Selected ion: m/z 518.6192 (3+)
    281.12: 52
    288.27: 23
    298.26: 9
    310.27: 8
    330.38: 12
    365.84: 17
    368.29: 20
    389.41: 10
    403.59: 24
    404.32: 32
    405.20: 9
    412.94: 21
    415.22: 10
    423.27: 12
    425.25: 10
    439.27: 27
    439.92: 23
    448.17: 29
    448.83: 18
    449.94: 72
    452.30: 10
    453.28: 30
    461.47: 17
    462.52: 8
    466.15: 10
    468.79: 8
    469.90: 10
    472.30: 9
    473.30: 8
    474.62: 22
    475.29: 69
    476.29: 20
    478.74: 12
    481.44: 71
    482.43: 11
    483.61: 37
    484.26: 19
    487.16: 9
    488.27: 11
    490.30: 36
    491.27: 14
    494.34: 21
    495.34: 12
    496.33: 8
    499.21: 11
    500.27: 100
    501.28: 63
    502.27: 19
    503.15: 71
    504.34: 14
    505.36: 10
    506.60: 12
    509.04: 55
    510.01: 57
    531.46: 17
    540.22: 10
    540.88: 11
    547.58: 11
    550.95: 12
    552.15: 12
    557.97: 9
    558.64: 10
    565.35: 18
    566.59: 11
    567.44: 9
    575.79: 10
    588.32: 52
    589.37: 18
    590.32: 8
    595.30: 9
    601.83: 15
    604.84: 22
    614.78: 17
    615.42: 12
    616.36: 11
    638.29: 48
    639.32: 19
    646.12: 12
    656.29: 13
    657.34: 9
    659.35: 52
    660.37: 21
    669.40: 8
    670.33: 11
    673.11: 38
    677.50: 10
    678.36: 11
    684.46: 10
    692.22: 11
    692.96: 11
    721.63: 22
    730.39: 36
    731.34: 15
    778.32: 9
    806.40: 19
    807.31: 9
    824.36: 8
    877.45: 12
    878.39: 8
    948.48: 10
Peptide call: EALRGEPAAALAWAK, near certain, 99%
PTMs: none
Intensity explained: 28%
Bond coverage: 7 of 14
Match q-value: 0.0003
Source protein: Mitochondrial ribonuclease P catalytic subunit (CHLRE_13g563850v5, A0A2K3CZ39)
Residues: 163-177
Measured neutral mass: 1552.836 Da
Order not fixed by the main ion series: E1-A2, L3-E6, P7-A8, W13-K15
Annotated peaks:
  449.94 y9 2+
  475.29 y4
  659.35 y6
  588.32 y5
  638.29 b6-H2O
  483.61 b10 2+
  730.39 y7
  404.32 y3
  448.17 b9 2+
  660.37 y6 isotope
  412.94 b8 2+
  476.29 y4 isotope
  589.37 y5 isotope
  365.84 y7 2+
  731.34 y7 isotope
  656.29 b6
  677.50 y13 2+
  575.79 b12 2+
  405.20 y3 isotope
  824.36 b8

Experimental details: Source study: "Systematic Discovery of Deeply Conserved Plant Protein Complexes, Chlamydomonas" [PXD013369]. Source organism: Chlamydomonas reinhardtii. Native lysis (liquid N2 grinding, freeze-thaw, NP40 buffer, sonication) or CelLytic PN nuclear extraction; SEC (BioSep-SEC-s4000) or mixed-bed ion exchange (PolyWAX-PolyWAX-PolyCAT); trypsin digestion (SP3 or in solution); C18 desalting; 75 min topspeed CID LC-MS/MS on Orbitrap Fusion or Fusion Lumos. Recorded for this sample: run type: fraction series; material: whole cells; fraction: 50. Proteins were cut into peptides with trypsin. Acquired with CID fragmentation. The fragment scans are low resolution (about ±0.5 m/z).